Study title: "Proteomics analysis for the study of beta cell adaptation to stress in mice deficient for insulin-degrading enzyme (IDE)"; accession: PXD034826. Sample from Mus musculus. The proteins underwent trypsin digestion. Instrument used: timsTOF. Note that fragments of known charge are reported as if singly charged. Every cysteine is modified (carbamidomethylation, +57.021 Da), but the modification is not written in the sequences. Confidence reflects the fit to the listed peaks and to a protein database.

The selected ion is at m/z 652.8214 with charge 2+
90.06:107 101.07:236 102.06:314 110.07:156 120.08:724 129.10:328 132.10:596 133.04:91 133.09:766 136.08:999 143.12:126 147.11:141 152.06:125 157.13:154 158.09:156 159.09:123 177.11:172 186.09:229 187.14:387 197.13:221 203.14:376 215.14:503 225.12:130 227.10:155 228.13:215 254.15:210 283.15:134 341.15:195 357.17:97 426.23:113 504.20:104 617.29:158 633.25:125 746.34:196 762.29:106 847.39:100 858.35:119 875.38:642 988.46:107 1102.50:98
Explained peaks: 132.10 (y1 +L); 203.14 (y2 +A); 617.29 (b5); 746.34 (b6 +E); 875.38 (b7 +E); 988.46 (b8 +L); 1102.50 (b9 +N); 858.35 (b7-NH3); 847.39 (a7); 341.15 (internal-PEN); 357.17 (internal-ELN); 504.20 (internal-PENY); 633.25 (internal-PENYE); 762.29 (internal-PENYEE); 102.06 (imm. E); 136.08 (imm. Y)
Hits: {"LPENYEELNAL": 0.99}
Mods: none; Calculated mass: 1303.6296 Da; Explained intensity: 43%; Bond coverage: 6 of 10; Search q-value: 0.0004; Protein match: Carboxypeptidase B (Cpb1, B2RS76); Residues: 318-328; Species: Mus musculus; Specificity: one end was not made by the enzyme; Order not shown by the fragments: L1-Y5